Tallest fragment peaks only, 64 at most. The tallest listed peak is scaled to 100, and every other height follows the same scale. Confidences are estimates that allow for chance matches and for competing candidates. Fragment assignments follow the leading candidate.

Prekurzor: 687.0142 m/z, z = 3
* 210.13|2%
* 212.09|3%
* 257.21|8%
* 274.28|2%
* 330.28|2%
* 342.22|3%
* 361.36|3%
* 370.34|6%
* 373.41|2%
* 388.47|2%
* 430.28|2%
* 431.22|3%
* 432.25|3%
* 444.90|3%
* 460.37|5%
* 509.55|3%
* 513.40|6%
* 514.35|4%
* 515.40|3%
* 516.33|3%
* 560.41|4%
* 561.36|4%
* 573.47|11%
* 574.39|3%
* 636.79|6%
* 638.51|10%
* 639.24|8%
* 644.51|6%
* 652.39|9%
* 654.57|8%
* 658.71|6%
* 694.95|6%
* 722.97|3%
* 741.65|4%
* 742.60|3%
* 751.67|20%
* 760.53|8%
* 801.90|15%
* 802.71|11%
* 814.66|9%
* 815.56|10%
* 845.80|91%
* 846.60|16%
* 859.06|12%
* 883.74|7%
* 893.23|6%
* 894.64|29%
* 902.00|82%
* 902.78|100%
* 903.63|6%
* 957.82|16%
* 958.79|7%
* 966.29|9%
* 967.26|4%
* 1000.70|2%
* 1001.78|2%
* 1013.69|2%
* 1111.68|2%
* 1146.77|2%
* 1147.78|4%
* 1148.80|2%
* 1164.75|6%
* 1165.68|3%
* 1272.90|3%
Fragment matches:
- 561.36: y4
- 760.53: y6 +AQ
- 444.90: y7++ +K
- 509.55: y8++ +E
- 573.47: y9++ +E
- 638.51: y10++ +E
- 694.95: y11++ +L
- 751.67: y12++ +I
- 801.90: y13++ +T
- 845.80: y14++ +S
- 902.00: y15++ +L
- 966.29: y16++ +Q
- 257.21: b2 +[Carbamidomethyl]-AQ
- 370.34: b3 +L
- 342.22: a3
Candidate: [Carbamidomethyl]-AQLSTILEEEKAQQEER
Reliability: 0.80
Alternatives: none found
Observed mass: 2058.021 Da

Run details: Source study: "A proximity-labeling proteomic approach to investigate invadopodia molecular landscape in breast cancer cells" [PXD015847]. Sample species: Homo sapiens. Sample conditions: strain: MDA-MB-231; material: cells; extract: avidin pulldown of biotinylated proteins. enzyme=trypsin. Instrument used: LTQ Orbitrap Velos. Expect fragment mass errors of up to 0.5 m/z.